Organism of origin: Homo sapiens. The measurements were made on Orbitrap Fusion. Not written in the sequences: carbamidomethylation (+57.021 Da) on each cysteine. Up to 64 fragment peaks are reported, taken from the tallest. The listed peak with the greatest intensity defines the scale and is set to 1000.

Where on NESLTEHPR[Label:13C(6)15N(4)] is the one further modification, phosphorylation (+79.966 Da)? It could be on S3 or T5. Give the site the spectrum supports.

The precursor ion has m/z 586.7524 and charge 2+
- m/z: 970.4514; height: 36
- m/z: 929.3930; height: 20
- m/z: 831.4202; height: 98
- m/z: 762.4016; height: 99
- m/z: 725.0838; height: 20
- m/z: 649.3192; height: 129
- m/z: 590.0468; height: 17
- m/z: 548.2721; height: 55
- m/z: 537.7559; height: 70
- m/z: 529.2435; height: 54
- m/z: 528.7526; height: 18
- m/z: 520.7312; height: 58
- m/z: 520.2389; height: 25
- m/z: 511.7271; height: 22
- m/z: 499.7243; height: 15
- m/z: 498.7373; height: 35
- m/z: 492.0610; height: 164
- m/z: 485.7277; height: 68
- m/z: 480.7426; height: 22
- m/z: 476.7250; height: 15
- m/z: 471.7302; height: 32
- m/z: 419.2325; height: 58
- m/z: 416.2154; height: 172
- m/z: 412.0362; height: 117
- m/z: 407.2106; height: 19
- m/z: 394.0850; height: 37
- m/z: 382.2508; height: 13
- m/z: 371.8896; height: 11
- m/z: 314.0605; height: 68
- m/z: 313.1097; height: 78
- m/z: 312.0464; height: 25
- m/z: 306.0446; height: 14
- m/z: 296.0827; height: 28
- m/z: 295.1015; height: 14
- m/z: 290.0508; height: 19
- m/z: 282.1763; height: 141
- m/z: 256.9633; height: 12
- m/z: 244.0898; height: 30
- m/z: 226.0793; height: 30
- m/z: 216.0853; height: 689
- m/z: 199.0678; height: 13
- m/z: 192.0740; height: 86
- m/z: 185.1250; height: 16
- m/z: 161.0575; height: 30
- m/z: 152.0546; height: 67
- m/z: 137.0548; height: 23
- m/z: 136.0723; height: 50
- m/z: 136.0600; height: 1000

Site = S3; peptide = NES[Phospho]LTEHPR[Label:13C(6)15N(4)]. Modification at S3 explains y5 at 649.3192 and y6 at 762.4016; modification at T5 does not.

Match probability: 0.99
Interpreted peaks:
y1: 185.13
y2: 282.18
y3: 419.23
y4: 548.27
y5: 649.32
y6: 762.40
y7: 929.39
b2: 244.09
y7-H3PO4: 831.42
y7-H3PO4++: 416.22
b2-H2O: 226.08
b3-H3PO4: 313.11
parent-H3PO4++: 537.76